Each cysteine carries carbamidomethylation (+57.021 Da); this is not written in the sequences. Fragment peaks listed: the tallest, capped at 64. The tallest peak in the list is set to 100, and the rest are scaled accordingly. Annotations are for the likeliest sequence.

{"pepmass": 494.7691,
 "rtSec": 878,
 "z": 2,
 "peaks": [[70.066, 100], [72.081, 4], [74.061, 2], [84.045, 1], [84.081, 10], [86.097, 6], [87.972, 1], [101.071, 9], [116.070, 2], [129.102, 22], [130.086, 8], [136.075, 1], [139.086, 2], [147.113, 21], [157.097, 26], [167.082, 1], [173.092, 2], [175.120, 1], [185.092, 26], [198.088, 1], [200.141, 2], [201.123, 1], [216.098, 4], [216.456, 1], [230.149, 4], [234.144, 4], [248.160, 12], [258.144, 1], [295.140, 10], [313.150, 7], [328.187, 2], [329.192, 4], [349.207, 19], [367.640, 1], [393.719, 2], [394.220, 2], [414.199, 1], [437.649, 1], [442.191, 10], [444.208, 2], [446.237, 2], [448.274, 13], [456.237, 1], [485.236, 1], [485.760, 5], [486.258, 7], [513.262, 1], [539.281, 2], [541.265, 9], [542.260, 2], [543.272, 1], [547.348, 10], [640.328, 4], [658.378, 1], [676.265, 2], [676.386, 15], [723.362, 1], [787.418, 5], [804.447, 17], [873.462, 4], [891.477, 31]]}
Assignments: y(1) +K (147.11); y(2) +T (248.16); y(3) +T (349.21); y(4) +V (448.27); y(5) +V (547.35); y(6) +E (676.39); y(7) +Q (804.45); y(8) +S (891.48); y(8)^2 (446.24); b(2) +PS (185.09); b(3) +Q (313.15); b(4) +E (442.19); b(5) +V (541.27); b(6) +V (640.33); y(1)-H2O (129.10); y(1)-NH3 (130.09); y(2)-H2O (230.15); y(6)-H2O (658.38); y(7)-NH3 (787.42); y(7)-H2O^2 (393.72); y(8)-H2O (873.46); b(2)-H2O (167.08); b(3)-H2O (295.14); b(7)-H2O (723.36); a(2) (157.10); a(4) (414.20); a(5) (513.26); parent-H2O^2 (485.76); parent-NH3^2 (486.26); int(SQ-H2O) (198.09); int(VT) (201.12); int(SQ) (216.10); int(EVV) (328.19); int(SQEV) (444.21); imm(P) (70.07); imm(V) (72.08); imm(T) (74.06); imm(E-H2O) (84.05); imm(K-NH3) (84.08); imm(Q) (101.07)
Shortlist:
  PSQEVVTTK (confidence 99%)
Modifications: none
Precursor error: -0.0 ppm
Backbone bonds with an ion: 8 of 8
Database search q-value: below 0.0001
Protein's organism: Nasonia vitripennis
Precursor neutral mass: 987.524 Da
Residues whose order the peaks leave open: none

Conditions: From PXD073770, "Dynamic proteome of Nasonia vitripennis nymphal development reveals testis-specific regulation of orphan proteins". The sample is from Nasonia vitripennis. Cleaved with trypsin. These spectra were measured on Q Exactive HF.